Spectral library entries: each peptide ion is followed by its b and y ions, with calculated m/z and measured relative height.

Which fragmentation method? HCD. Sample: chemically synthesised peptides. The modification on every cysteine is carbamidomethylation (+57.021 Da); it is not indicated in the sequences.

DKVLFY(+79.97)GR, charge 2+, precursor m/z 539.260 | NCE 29
175.119 2 y_1
232.140 2 y_2
244.129 26 b_2
343.198 26 b_3
456.282 8 b_4
475.170 11 y_3
481.747 9 y_7++
603.350 1 b_5
622.238 42 y_4
735.323 100 y_5
834.391 61 y_6

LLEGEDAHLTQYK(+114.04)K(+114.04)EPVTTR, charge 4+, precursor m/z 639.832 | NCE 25
227.175 17 b_2
356.218 2 b_3
377.214 1 y_3
540.272 3 b_10++
573.336 6 y_5
593.831 1 y_8++
634.006 5 y_14+++
672.348 1 y_15+++
675.362 2 y_9++
702.378 3 y_6
734.370 19 y_17+++
777.384 100 y_18+++
789.915 3 y_11++
815.079 17 y_19+++
846.457 2 y_12++
914.987 1 y_13++
944.516 2 y_7
950.505 1 y_14++

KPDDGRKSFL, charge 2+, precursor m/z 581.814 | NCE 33
132.102 5 y_1
226.155 7 b_2
279.170 3 y_2
341.182 4 b_3
399.217 3 b_7++
469.241 3 y_8++
516.267 8 b_9++
517.767 42 y_9++
669.331 4 b_6
707.420 17 y_6
822.447 19 y_7
937.474 24 y_8
1034.526 100 y_9

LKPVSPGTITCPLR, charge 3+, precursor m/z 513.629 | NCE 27
175.119 5 y_1
193.132 3 y_3++
242.186 28 b_2
273.147 6 y_4++
311.700 1 b_6++
323.671 14 y_5++
380.213 5 y_6++
385.256 44 y_3
390.734 8 b_8++
447.276 3 b_9++
497.800 3 b_10++
507.774 11 y_9++
525.340 4 b_5
545.286 45 y_4
551.290 9 y_10++
646.334 100 y_5
649.350 14 y_12++
679.414 5 b_7
713.398 1 y_13++
759.418 14 y_6
780.461 24 b_8
860.466 3 y_7
893.545 8 b_9
917.487 4 y_8
994.593 2 b_10
1014.540 5 y_9
1101.572 4 y_10

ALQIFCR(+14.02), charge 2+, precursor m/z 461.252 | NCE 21
185.128 44 b_2
189.135 10 y_1
313.187 56 b_3
349.165 19 y_2
369.192 63 y_5++
425.734 13 y_6++
496.234 75 y_3
573.340 2 b_5
609.318 100 y_4
737.376 89 y_5

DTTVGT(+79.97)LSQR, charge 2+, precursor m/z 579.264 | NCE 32
175.119 31 y_1
217.082 31 b_2
303.178 10 y_2
318.130 21 b_3
390.210 75 y_3
420.702 8 y_7++
471.226 10 y_8++
503.294 52 y_4
521.750 8 y_9++
741.329 100 y_6
840.398 48 y_7
941.445 23 y_8

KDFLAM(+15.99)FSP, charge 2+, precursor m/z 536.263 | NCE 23
116.071 100 y_1
203.103 24 y_2
244.129 4 b_2
350.171 4 y_3
361.681 13 b_6++
391.198 3 b_3
435.215 10 b_7++
478.731 50 b_8++
497.206 3 y_4
504.282 10 b_4
568.244 2 y_5
575.319 12 b_5
722.354 23 b_6
869.423 27 b_7
956.455 81 b_8

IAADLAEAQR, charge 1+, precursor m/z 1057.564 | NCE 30
185.128 29 b_2
371.193 100 b_4
374.215 71 y_3
484.277 86 b_5
574.294 43 y_5
684.356 71 b_7
687.378 71 y_6
873.442 86 y_8

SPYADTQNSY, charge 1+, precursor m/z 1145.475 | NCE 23
185.092 3 b_2
348.155 9 b_3
383.156 7 y_3
419.193 17 b_4
511.215 17 y_4
534.219 51 b_5
612.262 24 y_5
635.267 53 b_6
727.289 24 y_6
763.326 100 b_7
798.326 36 y_7
877.369 83 b_8
961.390 25 y_8
964.401 94 b_9
1058.443 11 y_9

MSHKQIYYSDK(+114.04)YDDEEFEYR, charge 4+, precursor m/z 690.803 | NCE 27
175.119 14 y_1
307.650 15 y_4++
338.182 46 y_2
356.139 8 b_3
363.192 17 b_6++
444.723 41 b_7++
467.225 44 y_3
484.234 7 b_4
526.255 21 b_8++
569.771 8 b_9++
612.292 17 b_5
614.293 100 y_4
627.285 11 b_10++
630.277 7 b_14+++
673.291 22 b_15+++
725.376 20 b_6
743.336 71 y_5
748.354 7 b_11++
754.320 12 y_10++
811.834 8 y_11++
829.885 9 b_12++
848.043 11 y_18+++
855.350 53 y_12++
872.378 29 y_6
877.054 20 y_19+++
887.399 15 b_13++
888.440 27 b_7
936.882 52 y_13++
987.405 36 y_7
1009.433 20 b_15++
1018.413 16 y_14++
1051.503 9 b_8
1073.955 16 b_16++
1102.432 33 y_8
1265.496 28 y_9

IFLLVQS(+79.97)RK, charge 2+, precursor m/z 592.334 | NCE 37
147.113 5 y_1
261.160 100 b_2
303.214 5 y_2
374.244 33 b_3
470.212 1 y_3
697.339 2 y_5
810.423 4 y_6
923.507 5 y_7
1070.576 1 y_8

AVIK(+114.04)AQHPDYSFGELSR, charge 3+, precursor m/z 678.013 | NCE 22
171.113 28 b_2
175.119 2 y_1
284.197 11 b_3
375.235 1 y_3
431.748 2 b_7++
526.335 10 b_4
537.788 4 b_9++
561.299 7 y_5
585.775 24 y_10++
597.372 6 b_5
619.320 4 b_10++
654.304 30 y_11++
662.836 4 b_11++
708.367 6 y_6
718.334 11 y_12++
725.430 5 b_6
736.370 4 b_12++
753.852 53 y_13++
795.400 6 y_7
862.489 8 b_7
874.921 88 y_14++
931.463 100 y_15++
958.463 6 y_8
1170.543 11 y_10